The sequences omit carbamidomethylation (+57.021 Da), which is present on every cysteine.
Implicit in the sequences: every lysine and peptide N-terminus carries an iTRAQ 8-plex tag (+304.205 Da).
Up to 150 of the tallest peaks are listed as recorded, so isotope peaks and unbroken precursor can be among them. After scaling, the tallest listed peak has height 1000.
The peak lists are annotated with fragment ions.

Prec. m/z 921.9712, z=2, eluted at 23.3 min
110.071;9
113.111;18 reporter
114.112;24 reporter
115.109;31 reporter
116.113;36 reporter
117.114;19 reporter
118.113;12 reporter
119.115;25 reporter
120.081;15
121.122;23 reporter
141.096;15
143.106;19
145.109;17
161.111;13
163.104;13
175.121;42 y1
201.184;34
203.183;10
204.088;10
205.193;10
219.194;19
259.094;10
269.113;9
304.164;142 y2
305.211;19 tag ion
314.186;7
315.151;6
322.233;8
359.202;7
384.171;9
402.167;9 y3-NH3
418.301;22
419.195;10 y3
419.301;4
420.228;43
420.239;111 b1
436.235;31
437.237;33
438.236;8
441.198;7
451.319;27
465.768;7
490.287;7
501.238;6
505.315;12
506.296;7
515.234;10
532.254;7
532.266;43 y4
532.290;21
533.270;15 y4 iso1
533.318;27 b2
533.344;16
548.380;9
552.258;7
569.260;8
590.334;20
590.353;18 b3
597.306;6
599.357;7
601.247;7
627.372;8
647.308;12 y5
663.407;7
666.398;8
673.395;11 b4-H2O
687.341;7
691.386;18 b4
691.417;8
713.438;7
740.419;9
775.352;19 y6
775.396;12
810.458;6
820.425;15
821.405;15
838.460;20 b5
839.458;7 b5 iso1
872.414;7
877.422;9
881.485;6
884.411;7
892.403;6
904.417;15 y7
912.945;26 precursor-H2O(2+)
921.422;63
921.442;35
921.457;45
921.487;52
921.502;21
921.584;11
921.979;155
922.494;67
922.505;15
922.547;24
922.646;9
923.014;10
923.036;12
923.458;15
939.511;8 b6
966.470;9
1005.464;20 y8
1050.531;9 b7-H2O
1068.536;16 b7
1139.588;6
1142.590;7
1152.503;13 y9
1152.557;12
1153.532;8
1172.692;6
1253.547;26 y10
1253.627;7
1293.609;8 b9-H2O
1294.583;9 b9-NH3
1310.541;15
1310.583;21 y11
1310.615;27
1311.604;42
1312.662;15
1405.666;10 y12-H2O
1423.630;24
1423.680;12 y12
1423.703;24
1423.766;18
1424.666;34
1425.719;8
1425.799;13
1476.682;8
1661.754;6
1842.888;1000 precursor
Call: DLGTFTEQDLDER 99%
Modifications: only the fixed ones; Calculated monoisotopic mass: 1841.8950 Da; Matched intensity: 55%; Cleavages seen: 12 of 12; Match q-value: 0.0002

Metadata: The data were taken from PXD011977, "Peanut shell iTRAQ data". Source species: Arachis hypogaea. Experimental condition: run type: fraction series; material: shell; extract: high-pH reversed-phase peptide fraction; itraq channels: mixed treatment conditions. The digest was prepared with trypsin. Which instrument? TripleTOF 5600.